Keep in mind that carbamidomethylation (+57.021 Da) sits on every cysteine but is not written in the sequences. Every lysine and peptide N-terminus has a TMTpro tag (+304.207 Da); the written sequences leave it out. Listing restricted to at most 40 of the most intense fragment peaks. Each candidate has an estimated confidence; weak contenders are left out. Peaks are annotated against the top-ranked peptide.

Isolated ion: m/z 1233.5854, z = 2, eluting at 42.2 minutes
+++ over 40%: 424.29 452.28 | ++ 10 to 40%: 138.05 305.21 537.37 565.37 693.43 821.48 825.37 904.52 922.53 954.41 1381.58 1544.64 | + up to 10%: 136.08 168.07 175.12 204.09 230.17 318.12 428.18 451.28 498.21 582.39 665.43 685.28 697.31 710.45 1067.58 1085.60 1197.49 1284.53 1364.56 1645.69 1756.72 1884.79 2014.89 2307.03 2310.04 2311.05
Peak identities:
175.12 → y1 +R
498.21 → y3 +YC
697.31 → y5 +AQ
825.37 → y6 +Q
954.41 → y7 +E
1197.49 → y10 +GGE
1284.53 → y11 +S
1381.58 → y12 +P
1544.64 → y13 +Y
1645.69 → y14 +T
2014.89 → y17 +IQQ
452.28 → b1 +F
565.37 → b2 +I
693.43 → b3 +Q
821.48 → b4 +Q
922.53 → b5 +T
1085.60 → b6 +Y
318.12 → y2-NH3
1364.56 → y12-NH3
1756.72 → y15-NH3
1884.79 → y16-NH3
904.52 → b5-H2O
1067.58 → b6-H2O
424.29 → a1
537.37 → a2
665.43 → a3
428.18 → internal-PSGGE
136.08 → Y immonium
305.21 → cleaved tag
Peptide call: FIQQTYPSGGEEQAQYCR [confident, 99%]
Monoisotopic mass: 2465.1606 Da | Mass error: -1.8 ppm | Bond coverage: 13 of 17 | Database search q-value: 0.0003

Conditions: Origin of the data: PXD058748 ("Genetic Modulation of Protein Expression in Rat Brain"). Species of origin: Rattus norvegicus. Experimental condition: material: whole brain. Proteolysis: trypsin. Recorded with HCD fragmentation (instrument: Orbitrap Fusion).